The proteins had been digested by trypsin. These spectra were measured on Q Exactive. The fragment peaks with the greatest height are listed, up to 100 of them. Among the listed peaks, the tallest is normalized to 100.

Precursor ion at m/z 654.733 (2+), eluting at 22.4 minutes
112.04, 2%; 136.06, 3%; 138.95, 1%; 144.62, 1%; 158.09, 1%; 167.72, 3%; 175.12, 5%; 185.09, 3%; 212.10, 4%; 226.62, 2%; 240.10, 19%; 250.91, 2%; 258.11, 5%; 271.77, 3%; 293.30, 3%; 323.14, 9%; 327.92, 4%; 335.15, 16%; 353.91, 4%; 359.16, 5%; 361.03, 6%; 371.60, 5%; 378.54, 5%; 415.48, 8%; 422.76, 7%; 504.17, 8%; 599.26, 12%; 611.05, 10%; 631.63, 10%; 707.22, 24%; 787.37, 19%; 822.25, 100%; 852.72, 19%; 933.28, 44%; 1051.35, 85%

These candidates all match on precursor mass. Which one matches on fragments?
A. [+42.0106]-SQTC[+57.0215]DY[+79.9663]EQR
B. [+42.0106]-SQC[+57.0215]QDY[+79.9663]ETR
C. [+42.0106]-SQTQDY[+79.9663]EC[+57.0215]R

Selected: C, [+42.0106]-SQTQDY[+79.9663]EC[+57.0215]R. The matched b and y ions number 4 for A, 3 for B and 7 for C.

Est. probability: 99%
Explained peaks:
- 158.09: y1-NH3
- 175.12: y1
- 240.10: b2-H2O
- 258.11: b2
- 335.15: y2
- 359.16: b3
- 707.22: y4
- 822.25: y5
- 933.28: y6-NH3
- 1051.35: y7